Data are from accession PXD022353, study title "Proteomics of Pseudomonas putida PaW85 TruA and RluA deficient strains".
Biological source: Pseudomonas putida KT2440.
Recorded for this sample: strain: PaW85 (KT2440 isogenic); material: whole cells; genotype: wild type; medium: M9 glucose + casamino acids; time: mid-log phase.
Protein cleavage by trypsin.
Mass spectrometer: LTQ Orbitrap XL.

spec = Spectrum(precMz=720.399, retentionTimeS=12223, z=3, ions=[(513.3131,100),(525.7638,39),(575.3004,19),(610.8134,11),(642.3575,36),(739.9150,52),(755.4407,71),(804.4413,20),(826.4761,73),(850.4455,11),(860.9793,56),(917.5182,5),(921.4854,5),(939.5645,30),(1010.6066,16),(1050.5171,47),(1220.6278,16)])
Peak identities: {"y(4)": 513.3131, "y(5)": 642.3575, "y(6)": 755.4407, "y(7)": 826.4761, "y(8)": 939.5645, "y(9)": 1010.6066, "b(8)": 850.4455, "b(9)": 921.4854, "b(10)": 1050.5171, "b(10)²⁺": 525.7638, "b(11)²⁺": 575.3004, "b(12)": 1220.6278, "b(12)²⁺": 610.8134}
Proposed sequence: LQHLDSGVAEVALALEPQLR
Confidence: 90%
Share of listed intensity explained: 78%
Backbone bonds with an ion: 9 of 19
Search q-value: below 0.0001
Protein: Thioesterase domain-containing protein (PP_0244, Q88R89)
Neutral mass: 2158.175 Da